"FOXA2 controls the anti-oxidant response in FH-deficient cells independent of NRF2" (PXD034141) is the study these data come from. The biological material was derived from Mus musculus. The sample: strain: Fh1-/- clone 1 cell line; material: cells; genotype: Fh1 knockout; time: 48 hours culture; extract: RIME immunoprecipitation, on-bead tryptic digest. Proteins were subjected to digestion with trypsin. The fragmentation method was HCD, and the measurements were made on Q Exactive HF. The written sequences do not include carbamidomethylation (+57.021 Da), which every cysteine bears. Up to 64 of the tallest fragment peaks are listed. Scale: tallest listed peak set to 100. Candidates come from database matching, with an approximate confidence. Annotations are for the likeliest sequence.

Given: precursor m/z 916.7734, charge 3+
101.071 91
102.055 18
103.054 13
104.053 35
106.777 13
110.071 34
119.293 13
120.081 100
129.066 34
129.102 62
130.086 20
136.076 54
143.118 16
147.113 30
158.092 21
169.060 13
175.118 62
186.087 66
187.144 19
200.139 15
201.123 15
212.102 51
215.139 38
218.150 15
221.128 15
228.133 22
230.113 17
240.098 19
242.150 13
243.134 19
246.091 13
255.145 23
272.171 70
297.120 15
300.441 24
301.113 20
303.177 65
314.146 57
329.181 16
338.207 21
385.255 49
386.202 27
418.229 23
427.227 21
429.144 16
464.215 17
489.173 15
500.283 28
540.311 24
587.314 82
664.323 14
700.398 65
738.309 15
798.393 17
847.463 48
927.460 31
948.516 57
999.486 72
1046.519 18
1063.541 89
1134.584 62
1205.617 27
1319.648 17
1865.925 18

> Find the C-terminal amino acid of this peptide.
Arginine, R.

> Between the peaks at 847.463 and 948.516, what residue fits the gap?
Difference 101.053, in line with threonine (T) (residue mass 101.048).

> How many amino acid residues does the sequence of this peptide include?
25 amino acid residues.

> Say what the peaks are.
[(175.118, "y1 +R"), (272.171, "y2 +P"), (385.255, "y3 +L"), (500.283, "y4 +D"), (587.314, "y5 +S"), (700.398, "y6 +L"), (847.463, "y7 +F"), (948.516, "y8 +T"), (1063.541, "y9 +D"), (1134.584, "y10 +A"), (1205.617, "y11 +A"), (1319.648, "y12 +N"), (186.087, "b2 +GQ"), (314.146, "b3 +Q"), (427.227, "b4 +L"), (540.311, "b5 +L"), (798.393, "b7 +EE"), (255.145, "y2-NH3"), (1046.519, "y9-NH3"), (169.060, "b2-NH3"), (297.120, "b3-NH3"), (158.092, "a2"), (201.123, "VT internal"), (212.102, "TQ-H2O internal"), (215.139, "LE-CO internal"), (230.113, "TQ internal"), (242.150, "QL internal"), (243.134, "LE internal"), (246.091, "MN internal"), (301.113, "QGD internal"), (329.181, "VTQ internal"), (386.202, "VTQG internal"), (101.071, "Q immonium"), (102.055, "E immonium"), (104.053, "M immonium"), (120.081, "F immonium")]

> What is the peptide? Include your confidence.
GQQLLEEVTQGDMNAADTFLSDLPR (prob. 99%)

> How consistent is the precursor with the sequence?
The deviation from the calculated m/z of 916.7764 is -3.2 ppm.

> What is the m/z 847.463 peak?
m/z 847.463 corresponds to y7, i.e. the last 7 residues (FLSDLPR), charge 1+.

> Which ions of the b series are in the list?
b2, b3, b4, b5 and b7.